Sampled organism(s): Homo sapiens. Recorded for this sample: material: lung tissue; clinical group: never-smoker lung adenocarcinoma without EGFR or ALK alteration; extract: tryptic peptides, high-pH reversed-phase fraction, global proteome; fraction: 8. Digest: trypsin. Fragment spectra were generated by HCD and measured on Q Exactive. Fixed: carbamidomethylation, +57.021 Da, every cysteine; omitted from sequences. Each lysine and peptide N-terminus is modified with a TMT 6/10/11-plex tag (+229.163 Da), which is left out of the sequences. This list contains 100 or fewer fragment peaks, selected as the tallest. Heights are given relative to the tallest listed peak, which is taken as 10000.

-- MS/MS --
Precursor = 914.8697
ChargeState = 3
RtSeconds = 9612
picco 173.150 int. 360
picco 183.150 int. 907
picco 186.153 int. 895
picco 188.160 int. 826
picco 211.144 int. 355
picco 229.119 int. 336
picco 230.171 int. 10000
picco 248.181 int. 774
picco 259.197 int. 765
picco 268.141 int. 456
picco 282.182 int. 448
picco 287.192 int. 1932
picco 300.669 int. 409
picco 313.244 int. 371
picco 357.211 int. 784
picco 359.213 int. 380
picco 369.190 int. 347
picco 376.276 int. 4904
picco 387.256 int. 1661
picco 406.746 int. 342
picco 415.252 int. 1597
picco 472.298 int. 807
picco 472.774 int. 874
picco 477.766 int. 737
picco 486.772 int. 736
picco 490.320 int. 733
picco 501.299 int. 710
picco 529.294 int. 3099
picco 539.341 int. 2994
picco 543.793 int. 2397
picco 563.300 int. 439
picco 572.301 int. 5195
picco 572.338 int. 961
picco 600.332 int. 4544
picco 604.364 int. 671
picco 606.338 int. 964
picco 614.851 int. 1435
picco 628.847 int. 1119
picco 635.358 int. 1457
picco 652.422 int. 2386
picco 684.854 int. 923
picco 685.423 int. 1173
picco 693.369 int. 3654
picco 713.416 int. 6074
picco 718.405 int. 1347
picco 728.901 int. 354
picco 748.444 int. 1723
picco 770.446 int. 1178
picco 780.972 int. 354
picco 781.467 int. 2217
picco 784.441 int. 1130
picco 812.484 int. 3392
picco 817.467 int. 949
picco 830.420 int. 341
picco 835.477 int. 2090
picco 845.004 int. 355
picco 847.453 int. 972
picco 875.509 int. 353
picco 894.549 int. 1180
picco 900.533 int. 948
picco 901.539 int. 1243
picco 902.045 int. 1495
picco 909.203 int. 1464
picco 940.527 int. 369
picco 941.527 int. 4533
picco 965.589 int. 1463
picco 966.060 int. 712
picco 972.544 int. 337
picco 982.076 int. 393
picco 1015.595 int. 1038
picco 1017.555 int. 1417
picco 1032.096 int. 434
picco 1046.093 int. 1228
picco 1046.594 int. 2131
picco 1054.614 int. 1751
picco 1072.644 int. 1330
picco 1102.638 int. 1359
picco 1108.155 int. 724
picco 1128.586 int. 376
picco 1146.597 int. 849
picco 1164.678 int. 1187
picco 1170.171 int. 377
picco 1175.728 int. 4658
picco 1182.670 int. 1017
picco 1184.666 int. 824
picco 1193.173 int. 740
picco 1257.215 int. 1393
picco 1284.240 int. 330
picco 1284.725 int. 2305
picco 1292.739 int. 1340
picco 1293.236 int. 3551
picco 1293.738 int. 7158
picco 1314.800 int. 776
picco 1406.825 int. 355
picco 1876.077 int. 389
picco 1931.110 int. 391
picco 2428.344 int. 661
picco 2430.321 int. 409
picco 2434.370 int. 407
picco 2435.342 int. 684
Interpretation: GQNALVELQTQRPIALELYK (firm, 99%)
Modified residues: only the fixed ones; Molecular formula: C118[13C]8H210N30[15N]2O35; Calculated mass: 2741.5845 Da; Share of listed intensity explained: 55%; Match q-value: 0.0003; Protein: HBS1-like protein (HBS1L, Q9Y450); Position in protein: 638-657; Protein's organism: Homo sapiens; Measured neutral mass: 2741.587 Da; Stretches of unproven order: T10-R12, P13-I14
Explained peaks: PI-CO internal = 183.150 | PI internal = 211.144 | VE internal = 229.119 | tag ion = 230.171 | a1 = 259.197 | PIA internal = 282.182 | b1 = 287.192 | y1 = 376.276 | a2 = 387.256 | b2 = 415.252 | a3 = 501.299 | b3 = 529.294 | y2 = 539.341 | a4 = 572.338 | b4 = 600.332 | y3 = 652.422 | a5 = 685.423 | b5 = 713.416 | y11 2+ = 780.972 | y4 = 781.467 | b12 2+ = 784.441 | b6 = 812.484 | y12 2+ = 845.004 | y5 = 894.549 | y13 2+ = 901.539 | y13 2+ isotope = 902.045 | precursor-NH3 3+ = 909.203 | b7 = 941.527 | y6 = 965.589 | y14 2+ = 966.060 | y15 2+ = 1015.595 | b17 2+ = 1046.093 | b17 2+ isotope = 1046.594 | b8 = 1054.614 | b18 2+ = 1102.638 | y18 2+ = 1164.678 | y8 = 1175.728 | b9 = 1182.670 | y9-NH3 = 1314.800 | y14 = 1931.110